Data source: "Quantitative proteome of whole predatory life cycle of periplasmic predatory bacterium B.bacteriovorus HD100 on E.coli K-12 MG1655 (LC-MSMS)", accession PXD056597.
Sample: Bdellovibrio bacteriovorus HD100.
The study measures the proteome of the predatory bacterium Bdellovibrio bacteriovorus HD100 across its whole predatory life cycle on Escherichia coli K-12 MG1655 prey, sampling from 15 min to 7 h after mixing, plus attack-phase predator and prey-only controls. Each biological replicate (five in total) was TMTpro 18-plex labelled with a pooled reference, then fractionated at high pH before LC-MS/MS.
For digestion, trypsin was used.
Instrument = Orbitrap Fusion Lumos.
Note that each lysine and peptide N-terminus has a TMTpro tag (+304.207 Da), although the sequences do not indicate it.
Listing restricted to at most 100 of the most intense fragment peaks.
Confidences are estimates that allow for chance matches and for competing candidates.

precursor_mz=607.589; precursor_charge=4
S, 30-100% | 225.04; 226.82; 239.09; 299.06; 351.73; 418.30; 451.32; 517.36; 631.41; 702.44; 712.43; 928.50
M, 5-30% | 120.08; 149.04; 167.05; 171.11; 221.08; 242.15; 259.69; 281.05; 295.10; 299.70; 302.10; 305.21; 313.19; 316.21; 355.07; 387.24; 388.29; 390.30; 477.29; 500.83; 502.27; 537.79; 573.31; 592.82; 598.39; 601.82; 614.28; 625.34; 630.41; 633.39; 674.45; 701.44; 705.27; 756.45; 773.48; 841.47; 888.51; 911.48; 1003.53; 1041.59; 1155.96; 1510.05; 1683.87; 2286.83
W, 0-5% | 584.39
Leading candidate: IVNAADDAAGLAISENFK, 0.99
Mods: only the fixed ones; Formula: C95[13C]14H177N23[15N]4O34; Matched intensity: 49%; Cleavages seen: 13 of 17; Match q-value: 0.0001; Neutral mass: 2426.327 Da; Order taken from the database: A8-A12
Fragment annotation:
120.08	imm F
171.11	internal GL
242.15	internal AGL
299.70	y2++
302.10	internal ADD
305.21	cleaved tag
313.19	internal AAGL
390.30	a1
418.30	b1
451.32	y1
517.36	b2
598.39	y2
631.41	b3
674.45	a4
702.44	b4
712.43	y3
756.45	b5-NH3
773.48	b5
841.47	y4
888.51	b6
911.48	y5-NH3
928.50	y5
1003.53	b7
1041.59	y6